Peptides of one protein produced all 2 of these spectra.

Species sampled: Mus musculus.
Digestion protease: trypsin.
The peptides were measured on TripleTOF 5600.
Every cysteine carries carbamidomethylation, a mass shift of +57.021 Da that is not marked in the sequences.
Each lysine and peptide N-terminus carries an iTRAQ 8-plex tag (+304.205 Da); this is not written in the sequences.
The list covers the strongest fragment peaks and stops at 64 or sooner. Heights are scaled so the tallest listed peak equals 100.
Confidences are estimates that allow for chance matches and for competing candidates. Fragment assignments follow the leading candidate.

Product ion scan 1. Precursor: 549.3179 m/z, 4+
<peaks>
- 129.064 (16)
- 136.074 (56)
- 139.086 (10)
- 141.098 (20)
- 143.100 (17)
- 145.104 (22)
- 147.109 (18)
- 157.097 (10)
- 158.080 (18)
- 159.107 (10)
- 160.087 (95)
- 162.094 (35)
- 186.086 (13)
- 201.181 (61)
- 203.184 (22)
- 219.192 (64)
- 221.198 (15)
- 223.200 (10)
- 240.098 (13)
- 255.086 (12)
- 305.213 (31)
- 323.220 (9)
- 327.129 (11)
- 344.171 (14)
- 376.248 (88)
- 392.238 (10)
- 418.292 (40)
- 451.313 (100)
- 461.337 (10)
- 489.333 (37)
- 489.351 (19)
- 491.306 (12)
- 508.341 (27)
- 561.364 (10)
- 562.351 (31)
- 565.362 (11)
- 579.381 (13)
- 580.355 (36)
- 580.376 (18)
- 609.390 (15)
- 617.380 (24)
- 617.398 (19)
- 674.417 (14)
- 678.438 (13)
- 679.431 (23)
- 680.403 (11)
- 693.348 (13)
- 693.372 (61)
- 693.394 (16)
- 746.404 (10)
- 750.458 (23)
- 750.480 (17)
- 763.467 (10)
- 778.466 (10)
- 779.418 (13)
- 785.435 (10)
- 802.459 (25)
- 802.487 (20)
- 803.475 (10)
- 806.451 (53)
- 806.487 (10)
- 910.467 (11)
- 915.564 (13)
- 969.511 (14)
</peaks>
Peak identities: y1 at 451.313 | y2 at 580.355 | y3 at 679.431 | y4 at 750.458 | b1 at 376.248 | b2 at 489.333 | b3 at 617.398 | b4 at 674.417 | b5 at 802.459 | b6 at 915.564 | y2-H2O at 562.351 | b5-NH3 at 785.435 | a2 at 461.337 | tag ion at 305.213
Candidates: {"ALQGQISSQQVAVEK": "99%"}

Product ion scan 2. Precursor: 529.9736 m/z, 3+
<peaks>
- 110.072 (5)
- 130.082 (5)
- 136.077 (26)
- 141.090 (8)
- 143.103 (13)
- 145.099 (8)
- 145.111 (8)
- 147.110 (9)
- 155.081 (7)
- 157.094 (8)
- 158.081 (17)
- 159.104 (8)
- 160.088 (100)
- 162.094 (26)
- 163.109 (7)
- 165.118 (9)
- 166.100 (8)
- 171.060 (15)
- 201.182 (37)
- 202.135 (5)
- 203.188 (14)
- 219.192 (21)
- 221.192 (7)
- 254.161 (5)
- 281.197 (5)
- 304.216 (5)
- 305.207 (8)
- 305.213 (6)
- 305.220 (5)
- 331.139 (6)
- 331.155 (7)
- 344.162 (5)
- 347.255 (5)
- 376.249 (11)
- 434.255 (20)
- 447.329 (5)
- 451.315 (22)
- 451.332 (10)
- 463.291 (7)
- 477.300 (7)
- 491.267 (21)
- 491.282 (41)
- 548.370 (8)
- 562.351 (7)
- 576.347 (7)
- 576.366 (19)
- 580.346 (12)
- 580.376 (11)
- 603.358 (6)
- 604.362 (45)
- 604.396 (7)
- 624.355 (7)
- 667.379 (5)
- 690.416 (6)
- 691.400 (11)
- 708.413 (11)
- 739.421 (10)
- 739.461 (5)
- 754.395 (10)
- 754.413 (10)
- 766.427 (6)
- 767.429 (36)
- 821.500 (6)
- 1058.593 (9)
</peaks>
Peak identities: y1 at 451.315 | y3 at 708.413 | y4 at 821.500 | b1 at 434.255 | b2 at 491.282 | b3 at 604.362 | b4 at 767.429 | y2-H2O at 562.351 | y3-H2O at 690.416 | y3-NH3 at 691.400 | a2 at 463.291 | a3 at 576.366 | imm Y at 136.077 | tag ion at 305.213
Candidates: {"EGIYIQEK": "99%"}

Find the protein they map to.
Dystonin (Dst, Q91ZU6).